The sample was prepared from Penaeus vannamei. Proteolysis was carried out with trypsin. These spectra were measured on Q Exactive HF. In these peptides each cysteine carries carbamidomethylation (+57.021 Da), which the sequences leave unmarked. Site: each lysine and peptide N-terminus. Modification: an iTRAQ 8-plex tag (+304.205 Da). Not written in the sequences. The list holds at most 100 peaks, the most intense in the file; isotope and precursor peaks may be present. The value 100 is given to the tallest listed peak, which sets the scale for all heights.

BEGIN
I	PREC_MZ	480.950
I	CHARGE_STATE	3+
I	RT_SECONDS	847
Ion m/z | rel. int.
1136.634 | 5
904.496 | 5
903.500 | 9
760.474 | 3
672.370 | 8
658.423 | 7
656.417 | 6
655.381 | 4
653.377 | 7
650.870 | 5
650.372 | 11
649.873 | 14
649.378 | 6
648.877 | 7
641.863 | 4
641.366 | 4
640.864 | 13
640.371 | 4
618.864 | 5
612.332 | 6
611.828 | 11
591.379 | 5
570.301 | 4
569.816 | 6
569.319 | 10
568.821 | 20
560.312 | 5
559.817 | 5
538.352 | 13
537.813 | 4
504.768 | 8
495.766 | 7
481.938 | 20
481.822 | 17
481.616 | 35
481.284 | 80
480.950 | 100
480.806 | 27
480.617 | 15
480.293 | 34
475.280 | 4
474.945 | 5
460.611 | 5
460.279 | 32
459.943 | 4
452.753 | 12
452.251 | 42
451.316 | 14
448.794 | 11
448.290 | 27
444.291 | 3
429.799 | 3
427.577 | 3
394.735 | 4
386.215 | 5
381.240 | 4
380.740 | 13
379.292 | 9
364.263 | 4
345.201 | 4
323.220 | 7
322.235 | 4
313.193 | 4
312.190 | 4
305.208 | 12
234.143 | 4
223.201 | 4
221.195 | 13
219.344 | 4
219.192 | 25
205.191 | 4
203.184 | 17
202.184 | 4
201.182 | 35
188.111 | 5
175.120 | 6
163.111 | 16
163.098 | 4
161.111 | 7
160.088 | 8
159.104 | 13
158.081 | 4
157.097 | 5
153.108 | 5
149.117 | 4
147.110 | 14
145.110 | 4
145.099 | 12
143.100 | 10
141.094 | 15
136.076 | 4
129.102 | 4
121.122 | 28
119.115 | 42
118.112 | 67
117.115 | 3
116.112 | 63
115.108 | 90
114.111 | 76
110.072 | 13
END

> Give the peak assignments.
y1 +K 451.316
y2 +S 538.352
y3 +D 653.377
b5++ 345.201
b6++ +V 394.735
b7 +D 903.500
b7++ 452.251
b8++ +S 495.766
b5-NH3 672.370
prec-H2O+++ 474.945
prec+++ 480.950
tag reporter 114.111
tag reporter 115.108
tag reporter 116.112
tag reporter 117.115
tag reporter 118.112
tag reporter 119.115
tag reporter 121.122
b7++ isotope 452.753
prec-H2O+++ isotope 475.280
prec+++ isotope 481.284
prec+++ 2nd isotope 481.616
b7 isotope 904.496

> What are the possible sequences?
1. RGGGGVDSK, probable, 95%